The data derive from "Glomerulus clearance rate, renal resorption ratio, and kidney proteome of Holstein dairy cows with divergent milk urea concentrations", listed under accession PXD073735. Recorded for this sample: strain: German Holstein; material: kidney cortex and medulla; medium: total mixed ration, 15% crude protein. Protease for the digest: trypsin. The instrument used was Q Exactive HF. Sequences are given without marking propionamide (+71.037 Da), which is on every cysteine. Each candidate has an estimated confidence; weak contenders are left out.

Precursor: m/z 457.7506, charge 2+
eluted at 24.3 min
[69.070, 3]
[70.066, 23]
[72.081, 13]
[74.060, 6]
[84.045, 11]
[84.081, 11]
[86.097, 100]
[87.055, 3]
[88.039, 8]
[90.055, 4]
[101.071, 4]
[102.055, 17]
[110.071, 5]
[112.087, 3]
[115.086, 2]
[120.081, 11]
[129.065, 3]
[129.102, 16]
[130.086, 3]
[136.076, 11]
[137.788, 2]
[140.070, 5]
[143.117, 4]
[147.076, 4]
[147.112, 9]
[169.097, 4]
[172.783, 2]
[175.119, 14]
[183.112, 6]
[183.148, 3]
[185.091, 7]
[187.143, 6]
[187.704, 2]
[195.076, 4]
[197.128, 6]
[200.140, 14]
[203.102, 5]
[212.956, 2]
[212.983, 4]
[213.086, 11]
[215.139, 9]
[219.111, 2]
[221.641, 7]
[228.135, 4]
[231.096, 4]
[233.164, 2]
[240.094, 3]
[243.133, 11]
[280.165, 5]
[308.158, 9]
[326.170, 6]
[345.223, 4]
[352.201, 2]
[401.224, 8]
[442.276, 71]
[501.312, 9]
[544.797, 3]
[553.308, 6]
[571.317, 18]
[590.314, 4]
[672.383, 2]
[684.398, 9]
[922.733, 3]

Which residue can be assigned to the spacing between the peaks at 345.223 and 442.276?
The gap amounts to 97.053; the matching residue is proline (P) at residue mass 97.053.

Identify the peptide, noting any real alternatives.
ETIEPAVR
Reliability: confident
Lower-ranked matches: none

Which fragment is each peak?
y1 175.119, y3 345.223, y4 442.276, y4(2+) 221.641, y5 571.317, y6 684.398, b2 231.096, y5-H2O 553.308, b2-H2O 213.086, b3-H2O 326.170, a1 102.055, a2 203.102, PA internal 169.097, TI-CO internal 187.143, TI-H2O internal 197.128, TI internal 215.139, IE internal 243.133, imm P 70.066, imm V 72.081, imm T 74.060, imm E-H2O 84.045, imm L/I 86.097, imm R-NH3 112.087

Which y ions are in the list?
y1, y3, y4, y5 and y6.

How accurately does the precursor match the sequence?
Compared with the calculated m/z (457.7507), the error amounts to -0.3 ppm.

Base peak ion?
m/z: 86.097 | Ion: imm L/I | Description: the immonium ion of leucine or isoleucine